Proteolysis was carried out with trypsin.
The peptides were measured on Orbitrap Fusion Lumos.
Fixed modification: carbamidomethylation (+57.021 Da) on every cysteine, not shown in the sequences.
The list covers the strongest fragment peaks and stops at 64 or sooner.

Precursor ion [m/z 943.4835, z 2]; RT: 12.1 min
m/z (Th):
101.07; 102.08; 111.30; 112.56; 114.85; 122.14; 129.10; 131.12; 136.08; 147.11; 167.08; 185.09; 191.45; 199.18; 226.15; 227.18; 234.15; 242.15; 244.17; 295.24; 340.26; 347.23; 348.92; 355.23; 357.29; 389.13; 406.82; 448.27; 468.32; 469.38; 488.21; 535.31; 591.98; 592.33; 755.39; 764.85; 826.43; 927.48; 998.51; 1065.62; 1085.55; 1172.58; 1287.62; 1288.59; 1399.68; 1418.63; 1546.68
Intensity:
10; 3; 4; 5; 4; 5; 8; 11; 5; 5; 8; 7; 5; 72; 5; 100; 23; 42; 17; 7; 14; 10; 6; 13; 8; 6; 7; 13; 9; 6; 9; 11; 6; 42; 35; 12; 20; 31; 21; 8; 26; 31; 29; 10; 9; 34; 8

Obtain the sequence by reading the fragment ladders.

The precursor m/z of 943.4835 at charge 2+ translates to a neutral mass of 1884.952 Da.

y-ion ladder, read starting at the C-terminus, from H2O plus a proton (19.018):
y1 147.11: +128.09 = K
y2 234.15: +87.04 = S
y3 347.23: +113.08 = L/I
y4 448.27: +101.04 = T
y5 535.31: +87.04 = S
y6 592.33: +57.02 = G
y7 755.39: +163.06 = Y
y8 826.43: +71.04 = A
y9 927.48: +101.05 = T
y10 998.51: +71.03 = A
y11 1085.55: +87.04 = S
y12 1172.58: +87.03 = S
y13 1287.62: +115.04 = D
Intact peptide (MH+) less the final y ion: 598.34 = a gap that this step does not resolve

b series (read from the N-terminus; start 1.007, a proton):
b2 227.18: +226.17 = tentatively L/I + L/I
b3 340.26: +113.08 = L/I
b4 468.32: +128.06 = Q

Between the cleavages of b 468.32 and y 1287.62, by the precursor mass: 131.03 = M

That gives (226.17 Da)LQMDSSATAYGSTLSK; these steps do not settle the rest. Read L as L or I.

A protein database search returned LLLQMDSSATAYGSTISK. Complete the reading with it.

226.17 Da is LL, whose residues add up to 226.168.
Calculated mass 1884.950 Da; observed 1884.952 Da.

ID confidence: 0.99
Explained peaks: y1 = 147.11, y2 = 234.15, y3 = 347.23, y4 = 448.27, y5 = 535.31, y6 = 592.33, y7 = 755.39, y8 = 826.43, y9 = 927.48, y10 = 998.51, y11 = 1085.55, y12 = 1172.58, y13 = 1287.62, y14 = 1418.63, y15 = 1546.68, b2 = 227.18, b3 = 340.26, b4 = 468.32, y1-H2O = 129.10, y15-H2O++ = 764.85, a2 = 199.18, int. LQ = 242.15, int. LLQ = 355.23, imm. Q = 101.07, imm. Y = 136.08